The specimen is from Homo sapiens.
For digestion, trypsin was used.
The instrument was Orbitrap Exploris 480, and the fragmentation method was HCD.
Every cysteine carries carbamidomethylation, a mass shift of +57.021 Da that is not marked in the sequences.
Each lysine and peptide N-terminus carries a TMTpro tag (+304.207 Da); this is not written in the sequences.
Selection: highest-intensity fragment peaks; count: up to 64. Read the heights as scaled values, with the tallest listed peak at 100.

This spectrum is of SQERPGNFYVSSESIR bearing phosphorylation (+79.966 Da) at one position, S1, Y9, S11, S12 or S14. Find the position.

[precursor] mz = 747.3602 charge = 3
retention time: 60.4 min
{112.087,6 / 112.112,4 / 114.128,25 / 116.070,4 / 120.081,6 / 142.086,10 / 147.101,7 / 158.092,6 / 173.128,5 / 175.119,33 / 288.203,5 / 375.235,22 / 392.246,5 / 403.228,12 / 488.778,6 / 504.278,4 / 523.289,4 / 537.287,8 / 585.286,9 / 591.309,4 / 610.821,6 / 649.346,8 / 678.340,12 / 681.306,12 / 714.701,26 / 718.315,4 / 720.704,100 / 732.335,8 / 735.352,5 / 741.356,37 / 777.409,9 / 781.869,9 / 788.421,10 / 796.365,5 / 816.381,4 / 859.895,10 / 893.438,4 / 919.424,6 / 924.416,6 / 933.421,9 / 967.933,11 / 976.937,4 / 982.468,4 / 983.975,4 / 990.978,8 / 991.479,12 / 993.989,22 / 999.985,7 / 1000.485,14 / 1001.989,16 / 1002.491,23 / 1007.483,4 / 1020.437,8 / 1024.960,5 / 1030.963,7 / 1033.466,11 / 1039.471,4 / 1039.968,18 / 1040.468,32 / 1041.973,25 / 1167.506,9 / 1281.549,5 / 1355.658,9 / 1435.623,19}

Fits Y9, not S11: y6 at 678.340, y7 at 777.409 and b10++ at 781.869. The observation of y6 at 678.340, y7 at 777.409 and b10++ at 781.869 is consistent with Y9 and inconsistent with S12. Agreement with y3 at 375.235, y6 at 678.340 and b13++ at 933.421 is found for Y9 but not for S14. The modified residue is Y9: SQERPGNFY[+79.9663]VSSESIR.

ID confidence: 99%
What each peak is: y1 175.119 | y2 288.203 | y3 375.235 | y4 504.278 | y5 591.309 | y6 678.340 | y7 777.409 | y8 1020.437 | y9 1167.506 | y10 1281.549 | y12 1435.623 | y12++ 718.315 | y13++ 796.365 | b1 392.246 | b3 649.346 | b4++ 403.228 | b7++ 537.287 | b8++ 610.821 | b9++ 732.335 | b10++ 781.869 | b13++ 933.421 | b14++ 976.937 | y1-NH3 158.092 | b4-NH3 788.421 | b11-H2O++ 816.381 | b12-H2O++ 859.895 | b13-H2O++ 924.416 | b14-H2O++ 967.933 | b15-NH3++ 1024.960 | precursor-H3PO4+++ 714.701 | precursor-H2O+++ 741.356 | immonium R-NH3 112.087 | immonium F 120.081